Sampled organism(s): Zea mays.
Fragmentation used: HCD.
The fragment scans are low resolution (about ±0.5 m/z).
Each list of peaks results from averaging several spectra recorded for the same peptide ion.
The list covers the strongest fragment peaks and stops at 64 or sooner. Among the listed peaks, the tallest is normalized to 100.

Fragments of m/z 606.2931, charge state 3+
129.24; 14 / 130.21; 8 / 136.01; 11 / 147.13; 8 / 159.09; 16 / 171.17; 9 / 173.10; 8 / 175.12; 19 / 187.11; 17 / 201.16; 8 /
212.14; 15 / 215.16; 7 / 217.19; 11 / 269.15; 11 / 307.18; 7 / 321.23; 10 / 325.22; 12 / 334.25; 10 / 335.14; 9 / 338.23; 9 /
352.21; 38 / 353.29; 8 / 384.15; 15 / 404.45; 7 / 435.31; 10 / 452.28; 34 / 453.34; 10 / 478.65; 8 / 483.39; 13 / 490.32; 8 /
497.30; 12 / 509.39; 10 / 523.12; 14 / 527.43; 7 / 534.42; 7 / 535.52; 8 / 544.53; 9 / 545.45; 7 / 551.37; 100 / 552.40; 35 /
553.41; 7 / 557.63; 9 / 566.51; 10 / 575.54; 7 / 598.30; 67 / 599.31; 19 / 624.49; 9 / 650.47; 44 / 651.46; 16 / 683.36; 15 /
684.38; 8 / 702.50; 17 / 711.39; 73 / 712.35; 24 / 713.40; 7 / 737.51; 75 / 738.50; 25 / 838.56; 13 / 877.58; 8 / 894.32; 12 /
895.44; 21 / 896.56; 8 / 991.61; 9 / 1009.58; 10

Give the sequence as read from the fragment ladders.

The precursor, m/z 606.2931 with charge state 3+, has neutral mass 1815.857 Da.

The y ions, taken from the C-terminus, build up from water plus a proton (19.018):
y1 175.12: +156.10 = R
y2 338.23: +163.11 = Y
y3 452.28: +114.05 = N
y4 551.37: +99.09 = V
y5 650.47: +99.10 = V
y6 737.51: +87.04 = S
y7 838.56: +101.05 = T
y8 895.44: +56.88 = G
y9 1009.58: +114.14 = N
Difference between MH+ and the last y ion: 807.28 = a gap of unknown composition

Beginning at a proton (1.007), read the b ions from the N-terminus:
b2 215.16: +214.15 = a gap that fits D + V, or L/I + T (order open)
b3 352.21: +137.05 = H
b4 483.39: +131.18 = M
b5 598.30: +114.91 = D
b6 711.39: +113.09 = L/I

The complement of y 1009.58 lies 96.90 from b 711.39: P

So far the sequence reads [gap 214.15]HMDLPNGTSVVNYR, with masses in place of the unread parts. Read L as L or I.

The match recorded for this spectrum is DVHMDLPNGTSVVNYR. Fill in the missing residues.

- DV: calculated 214.095, observed 214.15
Its calculated mass is 1815.857 Da, and the precursor gives 1815.857.

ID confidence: 99%
Ion assignments: 136.01 = immonium Y, 175.12 = y1, 187.11 = a2, 215.16 = b2, 321.23 = y2-NH3, 334.25 = b3-H2O, 338.23 = y2, 352.21 = b3, 353.29 = b3 iso1, 435.31 = y3-NH3, 452.28 = y3, 453.34 = y3 iso1, 483.39 = b4, 490.32 = b9(2+), 534.42 = y4-NH3, 551.37 = y4, 552.40 = y4 iso1, 575.54 = b11-H2O(2+), 598.30 = b5, 599.31 = b5 iso1, 650.47 = y5, 651.46 = y5 iso1, 683.36 = b13(2+) or a6, 711.39 = b6, 712.35 = b6 iso1, 737.51 = y6, 738.50 = y6 iso1, 838.56 = y7, 877.58 = y8-H2O, 895.44 = y8, 896.56 = y8 iso1, 991.61 = y9-H2O, 1009.58 = y9